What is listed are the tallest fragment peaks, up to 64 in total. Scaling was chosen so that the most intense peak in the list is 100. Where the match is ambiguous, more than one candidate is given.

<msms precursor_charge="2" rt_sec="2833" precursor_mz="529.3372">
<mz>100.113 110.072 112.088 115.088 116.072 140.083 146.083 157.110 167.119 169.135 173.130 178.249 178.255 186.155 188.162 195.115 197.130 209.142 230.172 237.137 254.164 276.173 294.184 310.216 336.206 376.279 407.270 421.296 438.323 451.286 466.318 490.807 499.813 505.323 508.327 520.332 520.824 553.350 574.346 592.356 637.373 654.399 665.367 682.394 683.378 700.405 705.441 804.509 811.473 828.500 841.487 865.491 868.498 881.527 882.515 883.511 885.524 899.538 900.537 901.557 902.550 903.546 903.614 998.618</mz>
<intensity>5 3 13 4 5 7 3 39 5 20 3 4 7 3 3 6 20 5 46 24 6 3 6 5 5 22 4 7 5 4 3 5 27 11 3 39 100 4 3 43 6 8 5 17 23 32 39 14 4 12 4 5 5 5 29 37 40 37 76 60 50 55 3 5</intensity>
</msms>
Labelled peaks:
y1 +K(tmt): 376.279
y2 +E: 505.323
y3 +S: 592.356
y4 +I: 705.441
y5 +V: 804.509
y6 +P: 901.557
y6++: 451.286
b2 +RP: 254.164
b4 +VI: 466.318
b5 +S: 553.350
b6 +E: 682.394
y3-H2O: 574.346
b2-NH3: 237.137
b3-NH3: 336.206
b6-NH3: 665.367
a4: 438.323
a6: 654.399
precursor-H2O++: 520.332
precursor-NH3++: 520.824
int(PVI): 310.216
immonium R-NH3: 112.088
intact tag: 230.172
Suggested sequence: RPVISEK(tmt)
Conf.: high
Calculated mass: 1056.6494 Da
Cleavages seen: 6 of 6
Organism: Desulfitobacterium hafniense
Measured neutral mass: 1056.660 Da

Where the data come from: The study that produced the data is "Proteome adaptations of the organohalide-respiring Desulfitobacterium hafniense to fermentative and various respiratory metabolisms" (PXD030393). Organism: Desulfitobacterium hafniense DCB-2. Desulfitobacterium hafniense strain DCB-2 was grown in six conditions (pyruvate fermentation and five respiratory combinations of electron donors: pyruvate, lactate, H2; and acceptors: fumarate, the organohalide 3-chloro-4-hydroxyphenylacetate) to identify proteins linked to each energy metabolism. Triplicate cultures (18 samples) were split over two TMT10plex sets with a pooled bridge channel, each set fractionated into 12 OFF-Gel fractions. Sample details: strain: DCB-2; material: cells; extract: OFF-Gel peptide fraction; fraction: 11. The enzyme used for digestion was trypsin. Acquisition details: instrument Orbitrap Fusion Lumos, fragmentation HCD.